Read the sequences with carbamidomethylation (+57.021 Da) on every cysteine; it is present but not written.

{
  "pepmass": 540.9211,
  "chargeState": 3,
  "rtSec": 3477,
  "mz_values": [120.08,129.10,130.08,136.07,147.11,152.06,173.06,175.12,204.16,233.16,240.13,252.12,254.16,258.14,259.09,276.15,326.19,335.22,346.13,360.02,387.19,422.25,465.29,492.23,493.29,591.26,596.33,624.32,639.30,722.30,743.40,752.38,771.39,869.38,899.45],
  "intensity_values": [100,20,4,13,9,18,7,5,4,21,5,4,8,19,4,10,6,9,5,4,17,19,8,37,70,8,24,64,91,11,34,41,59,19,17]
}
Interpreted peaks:
147.11 y1+
276.15 y2+
492.23 y4+
639.30 y5+
752.38 y6+
899.45 y7+
254.16 b2+
591.26 b5+
722.30 b6+
869.38 b7+
129.10 y1-H2O+
130.08 y1-NH3+
258.14 y2-H2O+
387.19 y3-H2O+
335.22 b3-H2O+
422.25 b4-H3PO4+
493.29 b5-H3PO4+
624.32 b6-H3PO4+
771.39 b7-H3PO4+
259.09 int(EE)
346.13 int(SEE)
120.08 Imm-F
Best candidate: RPVS(ph)AMFIFSEEK
ID confidence: firm
Not ruled out: -
Formula: C70H110N17O23PS; Precursor error: -0.3 ppm; Intensity explained: 81%; Cleavages seen: 8 of 12; From protein: Nucleolar transcription factor 1 (UBTF, P17480); Taxon: Homo sapiens

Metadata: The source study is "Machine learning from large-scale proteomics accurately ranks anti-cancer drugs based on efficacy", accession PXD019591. In terms of species, the sample is from Homo sapiens. Sample details: material: cancer cell line. Proteins were cut into peptides with trypsin. Instrument for these spectra: Q Exactive Plus.